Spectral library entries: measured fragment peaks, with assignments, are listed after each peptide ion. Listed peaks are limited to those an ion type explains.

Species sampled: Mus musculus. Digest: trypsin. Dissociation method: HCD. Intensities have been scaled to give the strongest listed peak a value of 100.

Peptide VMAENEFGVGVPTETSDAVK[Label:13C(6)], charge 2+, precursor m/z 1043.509
[
  (120.081,6) <immonium F>
  (135.122,6) <y1-H2O>
  (153.133,6) <y1>
  (201.087,7) <int(AE)>
  (203.121,13) <a2>
  (226.082,5) <int(EN-H2O)>
  (231.116,16) <b2>
  (244.092,11) <int(EN)>
  (302.153,10) <b3>
  (315.129,8) <int(AEN)>
  (323.238,5) <y3>
  (332.126,7) <int(MAE)>
  (391.160,6) <int(NEF)>
  (429.197,6) <int(PTET)>
  (444.172,6) <int(AENE)>
  (525.300,7) <y5>
  (528.211,7) <b5-NH3>
  (626.344,12) <y6>
  (631.256,12) <int(PTETSD)>
  (657.251,8) <b6-NH3>
  (674.280,7) <b6>
  (755.387,5) <y7>
  (861.344,6) <b8-NH3>
  (935.477,7) <y9-H2O>
  (953.486,100) <y9>
  (1052.551,8) <y10>
  (1109.576,56) <y11>
  (1208.654,7) <y12>
  (1265.666,24) <y13>
  (1412.733,14) <y14>
]
Assignment confidence: 99%

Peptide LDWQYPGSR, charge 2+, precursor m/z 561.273
[
  (101.072,6) <immonium Q>
  (136.076,12) <immonium Y>
  (158.092,5) <y1-NH3>
  (159.092,100) <immonium W>
  (175.119,18) <y1>
  (201.123,13) <a2>
  (229.118,14) <b2>
  (274.119,8) <int(DW-CO)>
  (302.113,8) <int(DW)>
  (315.145,22) <int(WQ)>
  (319.173,7) <y3>
  (399.199,16) <y4-NH3>
  (415.196,4) <b3>
  (416.225,78) <y4>
  (579.289,68) <y5>
  (689.336,6) <y6-H2O>
  (690.322,22) <y6-NH3>
  (707.347,37) <y6>
  (893.427,24) <y7>
  (1008.453,16) <y8>
]
Assignment confidence: 99%

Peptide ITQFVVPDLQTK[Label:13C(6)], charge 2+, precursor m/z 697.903
[
  (101.071,38) <immonium Q>
  (120.081,73) <immonium F>
  (135.122,18) <y1-H2O>
  (153.133,9) <y1>
  (187.144,24) <a2>
  (197.128,22) <b2-H2O>
  (213.087,9) <int(PD)>
  (215.139,35) <b2>
  (230.113,20) <int(TQ)>
  (247.144,11) <int(FV)>
  (254.180,10) <y2>
  (325.186,29) <b3-H2O>
  (343.197,16) <b3>
  (375.202,12) <int(QFV)>
  (377.182,15) <int(TQF)>
  (454.229,17) <int(PDLQ)>
  (476.248,10) <int(TQFV)>
  (495.322,25) <y4>
  (581.832,13) <y10-H2O^2>
  (707.402,100) <y6>
  (806.471,41) <y7>
  (905.539,23) <y8>
  (1052.607,24) <y9>
]
Assignment confidence: 99%

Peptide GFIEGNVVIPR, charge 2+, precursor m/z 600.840
[
  (102.055,11) <immonium E>
  (120.081,61) <immonium F>
  (175.119,18) <y1>
  (177.102,62) <a2>
  (205.097,41) <b2>
  (215.139,18) <int(IE-CO)>
  (243.133,33) <int(IE)>
  (255.145,15) <y2-NH3>
  (272.171,71) <y2>
  (318.181,16) <b3>
  (385.255,30) <y3>
  (484.323,51) <y4>
  (583.392,15) <y5>
  (697.434,15) <y6>
  (754.456,100) <y7>
  (865.489,8) <y8-H2O>
  (883.499,95) <y8>
  (996.585,20) <y9>
]
Assignment confidence: 99%

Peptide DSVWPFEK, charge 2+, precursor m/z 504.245
[
  (120.081,31) <immonium F>
  (129.102,17) <y1-H2O>
  (130.086,9) <y1-NH3>
  (147.112,15) <y1>
  (159.091,66) <immonium W>
  (175.071,33) <a2>
  (185.055,11) <b2-H2O>
  (203.066,24) <b2>
  (217.133,12) <int(PF-CO)>
  (245.128,16) <int(PF)>
  (258.144,18) <y2-H2O>
  (258.159,10) <int(VW-CO)>
  (276.155,22) <y2>
  (284.123,26) <b3-H2O>
  (286.154,8) <int(VW)>
  (374.170,20) <int(PFE)>
  (423.223,19) <y3>
  (431.206,8) <int(WPF)>
  (520.275,100) <y4>
  (688.344,12) <y5-H2O>
  (689.330,10) <y5-NH3>
  (706.354,47) <y5>
]
Assignment confidence: 99%

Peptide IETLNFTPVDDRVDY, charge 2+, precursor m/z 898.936
[
  (120.081,22) <immonium F>
  (136.076,18) <immonium Y>
  (169.134,12) <int(PV-CO)>
  (197.129,12) <int(PV)>
  (215.139,43) <a2>
  (228.134,16) <int(LN)>
  (243.134,54) <b2>
  (326.171,47) <b3-H2O>
  (329.181,10) <int(TLN)>
  (344.181,35) <b3>
  (552.278,17) <y4>
  (667.305,34) <y5>
  (978.452,100) <y8>
  (1079.499,43) <y9>
  (1226.567,27) <y10>
  (1340.613,30) <y11>
]
Assignment confidence: 99%